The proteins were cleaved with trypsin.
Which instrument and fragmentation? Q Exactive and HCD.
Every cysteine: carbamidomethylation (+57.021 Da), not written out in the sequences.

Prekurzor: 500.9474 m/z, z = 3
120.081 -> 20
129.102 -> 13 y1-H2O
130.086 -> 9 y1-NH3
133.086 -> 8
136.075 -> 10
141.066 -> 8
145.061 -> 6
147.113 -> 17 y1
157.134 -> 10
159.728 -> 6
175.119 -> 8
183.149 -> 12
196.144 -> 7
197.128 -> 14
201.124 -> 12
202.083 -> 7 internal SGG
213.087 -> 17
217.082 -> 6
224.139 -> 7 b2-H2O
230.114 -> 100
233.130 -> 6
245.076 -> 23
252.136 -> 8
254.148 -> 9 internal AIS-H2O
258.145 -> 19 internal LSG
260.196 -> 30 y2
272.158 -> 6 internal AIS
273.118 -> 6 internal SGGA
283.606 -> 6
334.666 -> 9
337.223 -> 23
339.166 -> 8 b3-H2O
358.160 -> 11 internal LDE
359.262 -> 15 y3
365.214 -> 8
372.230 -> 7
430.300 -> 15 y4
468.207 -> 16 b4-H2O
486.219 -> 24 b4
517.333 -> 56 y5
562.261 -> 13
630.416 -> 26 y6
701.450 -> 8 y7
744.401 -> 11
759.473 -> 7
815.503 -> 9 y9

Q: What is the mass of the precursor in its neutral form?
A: It is 1499.820 Da, since (m/z − 1.00728) × 3 gives that value.

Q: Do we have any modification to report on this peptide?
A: No reportable modification.

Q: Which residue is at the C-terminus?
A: The residue is lysine (K).

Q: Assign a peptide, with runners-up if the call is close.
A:
#1 QLDELSGGAISAVLK - 99%

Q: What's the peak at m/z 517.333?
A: m/z 517.333: y5, the last 5 residues (SAVLK), charge 1+.

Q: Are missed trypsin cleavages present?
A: Zero.